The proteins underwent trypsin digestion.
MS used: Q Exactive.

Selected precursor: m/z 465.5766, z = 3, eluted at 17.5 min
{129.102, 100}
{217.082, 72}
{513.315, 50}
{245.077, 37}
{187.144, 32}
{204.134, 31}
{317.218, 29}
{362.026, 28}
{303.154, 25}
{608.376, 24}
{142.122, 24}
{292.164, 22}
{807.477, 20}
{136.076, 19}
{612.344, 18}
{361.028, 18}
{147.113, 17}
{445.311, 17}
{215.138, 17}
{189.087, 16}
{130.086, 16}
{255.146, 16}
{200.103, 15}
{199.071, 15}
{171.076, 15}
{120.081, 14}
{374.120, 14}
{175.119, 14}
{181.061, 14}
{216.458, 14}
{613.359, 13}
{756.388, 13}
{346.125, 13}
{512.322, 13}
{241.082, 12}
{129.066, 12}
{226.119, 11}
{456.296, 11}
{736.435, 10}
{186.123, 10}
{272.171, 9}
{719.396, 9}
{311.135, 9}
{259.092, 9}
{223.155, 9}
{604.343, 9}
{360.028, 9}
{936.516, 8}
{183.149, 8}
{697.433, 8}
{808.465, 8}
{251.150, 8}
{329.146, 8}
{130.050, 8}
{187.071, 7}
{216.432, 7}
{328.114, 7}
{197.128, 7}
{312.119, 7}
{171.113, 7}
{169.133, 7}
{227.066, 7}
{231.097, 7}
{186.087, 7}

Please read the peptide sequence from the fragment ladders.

The uncharged mass of the precursor at m/z 465.5766 (3+) is 1393.708 Da.

The y-ion series, read from the C-terminus, with a start of 19.018 (water plus a proton):
y1 147.113: +128.095 = K
y2 204.134: +57.021 = G
y3 317.218: +113.084 = L/I
y4 445.311: +128.093 = K
y5 608.376: +163.065 = Y
y6 736.435: +128.059 = Q
y7 807.477: +71.042 = A
y8 936.516: +129.039 = E
Remaining mass between the last y ion and MH+: 458.20 = a gap, not read here

Combined: <458.20>EAQYKLGK. These steps give only the mass of each gap. L stands for leucine or isoleucine, which have the same mass.

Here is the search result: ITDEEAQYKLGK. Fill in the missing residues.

458.20 = ITDE (calculated 458.201)
The peptide's calculated mass is 1393.709 Da.

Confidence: 0.99
Peaks accounted for:
147.11: y1
204.13: y2
317.22: y3
445.31: y4
608.38: y5
736.44: y6
807.48: y7
936.52: y8
215.14: b2
129.10: y1-H2O
130.09: y1-NH3
186.12: y2-H2O
197.13: b2-H2O
187.14: a2
311.14: int EAQ-H2O
328.11: int TDE-H2O
329.15: int EAQ
346.13: int TDE
374.12: int DEE
136.08: immonium Y